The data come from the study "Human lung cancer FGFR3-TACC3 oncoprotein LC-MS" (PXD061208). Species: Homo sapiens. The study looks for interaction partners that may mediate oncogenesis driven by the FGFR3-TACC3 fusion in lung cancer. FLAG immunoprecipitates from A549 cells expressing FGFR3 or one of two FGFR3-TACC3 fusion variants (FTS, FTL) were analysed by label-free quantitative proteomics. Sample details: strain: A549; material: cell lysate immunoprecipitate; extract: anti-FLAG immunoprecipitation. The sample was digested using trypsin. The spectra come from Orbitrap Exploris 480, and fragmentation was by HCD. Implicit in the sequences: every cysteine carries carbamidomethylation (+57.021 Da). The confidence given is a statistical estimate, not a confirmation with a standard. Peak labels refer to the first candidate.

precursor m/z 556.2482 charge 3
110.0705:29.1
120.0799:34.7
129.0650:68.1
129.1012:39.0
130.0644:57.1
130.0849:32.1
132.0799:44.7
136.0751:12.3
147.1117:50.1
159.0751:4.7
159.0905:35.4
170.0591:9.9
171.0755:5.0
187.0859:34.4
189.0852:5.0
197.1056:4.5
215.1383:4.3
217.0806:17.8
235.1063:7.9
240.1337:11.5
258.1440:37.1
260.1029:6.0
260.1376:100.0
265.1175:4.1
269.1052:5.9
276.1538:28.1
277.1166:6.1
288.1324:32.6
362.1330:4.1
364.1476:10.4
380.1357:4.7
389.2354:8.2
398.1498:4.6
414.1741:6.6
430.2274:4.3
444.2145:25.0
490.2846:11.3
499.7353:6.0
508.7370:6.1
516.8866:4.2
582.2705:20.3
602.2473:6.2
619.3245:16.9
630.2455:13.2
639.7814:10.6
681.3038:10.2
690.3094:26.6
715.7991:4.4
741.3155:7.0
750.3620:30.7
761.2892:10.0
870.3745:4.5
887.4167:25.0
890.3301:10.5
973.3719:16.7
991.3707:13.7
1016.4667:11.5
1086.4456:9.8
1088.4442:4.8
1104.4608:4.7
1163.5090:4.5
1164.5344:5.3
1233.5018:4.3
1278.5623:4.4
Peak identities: [(147.1117, "y1"), (276.1538, "y2"), (389.2354, "y3"), (490.2846, "y4"), (619.3245, "y5"), (750.3620, "y6"), (887.4167, "y7"), (444.2145, "y7(2+)"), (1016.4667, "y8"), (508.7370, "y8(2+)"), (582.2705, "y9(2+)"), (1278.5623, "y10"), (639.7814, "y10(2+)"), (690.3094, "y11(2+)"), (288.1324, "b2"), (129.1012, "y1-H2O"), (130.0849, "y1-NH3"), (258.1440, "y2-H2O"), (499.7353, "y8-H2O(2+)"), (681.3038, "y11-H2O(2+)"), (260.1376, "a2"), (189.0852, "internal-TD-CO"), (215.1383, "internal-TI"), (217.0806, "internal-TD"), (269.1052, "internal-HM"), (277.1166, "internal-FE"), (362.1330, "internal-MET"), (364.1476, "internal-TDF"), (380.1357, "internal-EHM-H2O"), (398.1498, "internal-EHM"), (414.1741, "internal-FEH"), (110.0705, "imm H"), (120.0799, "imm F"), (159.0905, "imm W")]
Rank 1: TWTDFEHMETIEK - 0.99
Modified residues: none | Chemical formula: C74H107N17O25S | Calculated mass: 1665.7345 Da | Share of listed intensity explained: 64% | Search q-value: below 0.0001 | From protein: Zinc finger CCCH-type antiviral protein 1 (ZC3HAV1, Q7Z2W4) | Residues: 545-557 | Order not shown by the fragments: T1-W2